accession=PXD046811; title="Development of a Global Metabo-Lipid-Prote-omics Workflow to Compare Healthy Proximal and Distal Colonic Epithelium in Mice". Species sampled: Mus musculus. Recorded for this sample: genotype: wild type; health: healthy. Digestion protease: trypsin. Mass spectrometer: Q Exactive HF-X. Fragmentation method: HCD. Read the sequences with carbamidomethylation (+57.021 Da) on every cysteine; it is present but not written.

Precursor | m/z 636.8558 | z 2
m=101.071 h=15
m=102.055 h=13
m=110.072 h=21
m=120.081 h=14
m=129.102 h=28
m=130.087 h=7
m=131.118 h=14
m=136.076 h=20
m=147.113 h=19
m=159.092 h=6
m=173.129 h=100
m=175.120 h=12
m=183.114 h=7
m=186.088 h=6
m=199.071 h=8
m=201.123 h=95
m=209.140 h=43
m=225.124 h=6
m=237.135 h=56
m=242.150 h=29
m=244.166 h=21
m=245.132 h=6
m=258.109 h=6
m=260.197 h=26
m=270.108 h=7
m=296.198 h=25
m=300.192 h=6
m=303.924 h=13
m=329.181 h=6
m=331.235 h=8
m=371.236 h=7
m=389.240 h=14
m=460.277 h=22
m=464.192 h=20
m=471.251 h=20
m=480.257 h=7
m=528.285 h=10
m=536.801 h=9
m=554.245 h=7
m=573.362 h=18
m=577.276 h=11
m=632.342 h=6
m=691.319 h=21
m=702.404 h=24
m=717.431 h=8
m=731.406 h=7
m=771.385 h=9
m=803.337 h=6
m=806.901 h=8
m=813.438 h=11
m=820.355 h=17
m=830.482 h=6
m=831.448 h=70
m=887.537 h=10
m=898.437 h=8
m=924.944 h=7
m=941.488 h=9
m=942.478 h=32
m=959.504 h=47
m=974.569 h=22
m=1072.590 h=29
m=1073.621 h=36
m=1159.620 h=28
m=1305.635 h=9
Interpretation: LSLQEELAELK
P(correct): 0.99
Not ruled out: n/a
Molecular formula: C56H97N13O20
Explained intensity: 59%
Bonds covered: 10 of 10
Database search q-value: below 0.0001
Protein's organism: Mus musculus
Observed mass: 1271.697 Da
Peak assignments: 147.113 y1; 260.197 y2; 389.240 y3; 460.277 y4; 573.362 y5; 702.404 y6; 831.448 y7; 959.504 y8; 480.257 y8(2+); 1072.590 y9; 536.801 y9(2+); 1159.620 y10; 201.123 b2; 813.438 b7; 129.102 y1-18; 130.087 y1-17; 941.488 y8-18; 942.478 y8-17; 471.251 y8-18(2+); 528.285 y9-17(2+); 183.114 b2-18; 296.198 b3-18; 173.129 a2; 242.150 int(LQ); 258.109 int(QE); 329.181 int(SLQ); 101.071 imm. Q; 102.055 imm. E